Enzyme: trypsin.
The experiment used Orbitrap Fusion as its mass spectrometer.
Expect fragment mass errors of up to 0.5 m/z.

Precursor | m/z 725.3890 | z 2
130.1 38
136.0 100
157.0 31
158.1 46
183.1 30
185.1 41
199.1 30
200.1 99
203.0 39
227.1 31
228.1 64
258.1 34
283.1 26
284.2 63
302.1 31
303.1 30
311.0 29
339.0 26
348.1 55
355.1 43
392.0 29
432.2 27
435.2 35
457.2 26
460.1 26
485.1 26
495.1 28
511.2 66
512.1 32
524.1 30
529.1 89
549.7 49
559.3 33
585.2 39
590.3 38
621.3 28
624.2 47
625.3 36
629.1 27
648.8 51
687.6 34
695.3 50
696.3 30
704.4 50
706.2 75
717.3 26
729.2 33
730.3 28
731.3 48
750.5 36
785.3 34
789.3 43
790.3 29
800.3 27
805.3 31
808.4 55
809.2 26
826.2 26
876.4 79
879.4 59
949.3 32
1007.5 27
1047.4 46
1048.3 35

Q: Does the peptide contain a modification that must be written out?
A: No, none to report.

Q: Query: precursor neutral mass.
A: The expression (m/z − 1.00728) × 2 evaluates to 1448.763 Da.

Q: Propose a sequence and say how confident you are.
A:
1. NLSQQAIAIYGGSK (very strong)

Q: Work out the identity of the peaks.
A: 136.0 -> Imm-Y, 200.1 -> a2, 228.1 -> b2, 348.1 -> y4, 511.2 -> y5, 624.2 -> y6, 695.3 -> y7, 696.3 -> y7+i, 717.3 -> parent-17^2, 808.4 -> y8, 826.2 -> b8, 879.4 -> y9, 1007.5 -> y10

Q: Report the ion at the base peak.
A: Assignment for m/z 136.0: Imm-Y, i.e. the immonium ion of tyrosine.

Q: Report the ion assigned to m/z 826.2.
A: The ion at m/z 826.2 is b8, corresponding to the first 8 residues (NLSQQAIA), charge 1+.